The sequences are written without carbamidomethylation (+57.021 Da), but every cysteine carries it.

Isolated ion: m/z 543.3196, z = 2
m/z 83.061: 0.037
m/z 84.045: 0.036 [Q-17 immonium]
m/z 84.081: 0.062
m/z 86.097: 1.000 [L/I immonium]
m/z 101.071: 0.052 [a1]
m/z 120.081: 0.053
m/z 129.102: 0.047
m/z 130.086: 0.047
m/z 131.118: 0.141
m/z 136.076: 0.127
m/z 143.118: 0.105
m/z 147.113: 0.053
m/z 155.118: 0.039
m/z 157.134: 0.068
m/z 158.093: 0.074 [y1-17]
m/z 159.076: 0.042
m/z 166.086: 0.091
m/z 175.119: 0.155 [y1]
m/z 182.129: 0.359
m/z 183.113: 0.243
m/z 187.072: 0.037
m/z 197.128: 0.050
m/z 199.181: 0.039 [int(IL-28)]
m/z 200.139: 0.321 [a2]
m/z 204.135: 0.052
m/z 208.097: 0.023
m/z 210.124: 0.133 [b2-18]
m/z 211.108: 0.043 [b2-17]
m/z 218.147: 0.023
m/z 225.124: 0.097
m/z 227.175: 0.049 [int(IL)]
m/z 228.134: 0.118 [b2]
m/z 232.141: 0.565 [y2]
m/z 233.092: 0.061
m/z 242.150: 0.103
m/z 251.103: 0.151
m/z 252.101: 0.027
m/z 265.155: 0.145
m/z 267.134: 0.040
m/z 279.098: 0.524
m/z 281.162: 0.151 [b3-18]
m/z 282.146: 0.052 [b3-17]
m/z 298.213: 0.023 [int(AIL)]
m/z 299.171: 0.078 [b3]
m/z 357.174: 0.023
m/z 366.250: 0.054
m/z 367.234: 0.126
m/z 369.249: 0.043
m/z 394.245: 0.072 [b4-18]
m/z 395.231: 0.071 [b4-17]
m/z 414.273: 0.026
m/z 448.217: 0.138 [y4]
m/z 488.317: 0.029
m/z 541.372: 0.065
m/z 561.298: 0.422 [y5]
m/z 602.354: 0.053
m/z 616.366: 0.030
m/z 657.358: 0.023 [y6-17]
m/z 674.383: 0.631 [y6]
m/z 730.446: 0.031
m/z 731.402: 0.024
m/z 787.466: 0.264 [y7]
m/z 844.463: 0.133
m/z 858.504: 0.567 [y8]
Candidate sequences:
1. QVAILLTDGR - near certain, 99%
Mods: none; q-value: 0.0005; From protein: Collagen, type XXII, alpha 1 (Col22a1, E9Q7P1); Neutral mass: 1084.625 Da

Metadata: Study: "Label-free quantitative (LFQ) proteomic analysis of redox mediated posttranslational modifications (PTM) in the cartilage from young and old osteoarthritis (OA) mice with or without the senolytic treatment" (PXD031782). Material from Mus musculus was analysed. Conditions of this sample: strain: C57BL/6; material: knee joint cartilage; health: osteoarthritis (anterior cruciate ligament transection). Proteins were subjected to digestion with trypsin. Tandem mass spectra were obtained on Q Exactive HF.